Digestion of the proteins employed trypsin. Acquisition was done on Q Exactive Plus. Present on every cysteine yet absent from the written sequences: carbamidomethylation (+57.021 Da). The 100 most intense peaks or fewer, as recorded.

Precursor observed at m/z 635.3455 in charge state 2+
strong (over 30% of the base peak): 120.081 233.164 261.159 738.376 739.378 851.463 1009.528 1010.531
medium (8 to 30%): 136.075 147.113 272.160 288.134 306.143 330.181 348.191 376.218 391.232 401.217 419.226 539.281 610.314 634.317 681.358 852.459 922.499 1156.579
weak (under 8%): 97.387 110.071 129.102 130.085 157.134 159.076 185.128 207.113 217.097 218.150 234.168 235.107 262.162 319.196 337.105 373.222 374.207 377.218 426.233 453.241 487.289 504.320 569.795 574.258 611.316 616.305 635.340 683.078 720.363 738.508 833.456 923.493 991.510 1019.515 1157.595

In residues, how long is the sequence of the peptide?
Its length is 13 residues.

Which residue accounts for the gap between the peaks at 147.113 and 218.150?
The two peaks differ by 71.037; this matches alanine (A), residue mass 71.037.

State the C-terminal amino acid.
Lysine (K).

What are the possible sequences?
IFSALGAAYGTAK
Confidence in the match: 0.99

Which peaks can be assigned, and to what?
120.081 immonium F, 129.102 y1-H2O, 130.085 y1-NH3, 136.075 immonium Y, 147.113 y1, 157.134 internal AL-CO, 159.076 internal SA, 185.128 internal AL, 207.113 internal FS-CO, 217.097 internal FS-H2O, 218.150 y2, 233.164 a2, 234.168 a2 isotope, 235.107 internal FS, 261.159 b2, 262.162 b2 isotope, 272.160 internal SAL, 288.134 internal FSA-H2O, 306.143 internal FSA, 319.196 y3, 330.181 b3-H2O, 348.191 b3, 376.218 y4, 377.218 y4 isotope, 391.232 a4, 401.217 b4-H2O, 419.226 b4, 426.233 y9²⁺, 453.241 y10-NH3²⁺, 539.281 y5, 569.795 y12-H2O²⁺, 610.314 y6, 611.316 y6 isotope, 635.340 precursor²⁺, 681.358 y7, 720.363 y8-H2O, 738.376 y8, 739.378 y8 isotope, 833.456 y9-H2O, 851.463 y9, 852.459 y9 isotope, 922.499 y10, 991.510 y11-H2O, 1009.528 y11, 1010.531 y11 isotope